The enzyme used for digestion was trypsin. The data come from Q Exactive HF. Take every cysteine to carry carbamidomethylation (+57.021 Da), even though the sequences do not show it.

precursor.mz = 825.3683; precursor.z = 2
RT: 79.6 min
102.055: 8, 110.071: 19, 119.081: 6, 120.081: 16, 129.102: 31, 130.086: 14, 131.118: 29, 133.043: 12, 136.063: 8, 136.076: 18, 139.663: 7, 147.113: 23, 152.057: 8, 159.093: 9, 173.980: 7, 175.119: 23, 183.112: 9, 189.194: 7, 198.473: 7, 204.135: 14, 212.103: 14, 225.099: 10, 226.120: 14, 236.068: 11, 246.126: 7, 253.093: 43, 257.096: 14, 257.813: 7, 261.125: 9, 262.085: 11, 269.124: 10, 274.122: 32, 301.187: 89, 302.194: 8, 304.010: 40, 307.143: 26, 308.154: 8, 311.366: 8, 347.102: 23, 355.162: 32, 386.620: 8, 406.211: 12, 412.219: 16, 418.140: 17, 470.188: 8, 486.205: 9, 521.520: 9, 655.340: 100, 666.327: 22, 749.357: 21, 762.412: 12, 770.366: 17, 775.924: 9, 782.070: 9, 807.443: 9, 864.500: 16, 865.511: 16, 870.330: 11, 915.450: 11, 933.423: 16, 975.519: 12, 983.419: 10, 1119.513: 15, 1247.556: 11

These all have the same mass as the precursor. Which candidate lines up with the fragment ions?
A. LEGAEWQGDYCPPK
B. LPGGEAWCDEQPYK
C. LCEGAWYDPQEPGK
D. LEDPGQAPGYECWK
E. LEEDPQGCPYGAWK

Option C, LCEGAWYDPQEPGK. The matched b and y ions number 1 for A, 1 for B, 9 for C, 1 for D and 1 for E.

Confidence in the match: almost certain, 99%
Annotation: 655.34 y6, 301.19 y3, 355.16 internal PQE, 274.12 b2, 129.10 y1-H2O, 147.11 y1, 347.10 internal CEG, 136.08 imm. Y, 418.14 internal CEGA, 770.37 y7, 412.22 y4-H2O, 933.42 y8, 1119.51 y9, 204.14 y2, 130.09 y1-NH3, 133.04 imm. C(cam), 1247.56 y11, 159.09 imm. W, 470.19 internal DPQE, 102.06 imm. E, 246.13 a2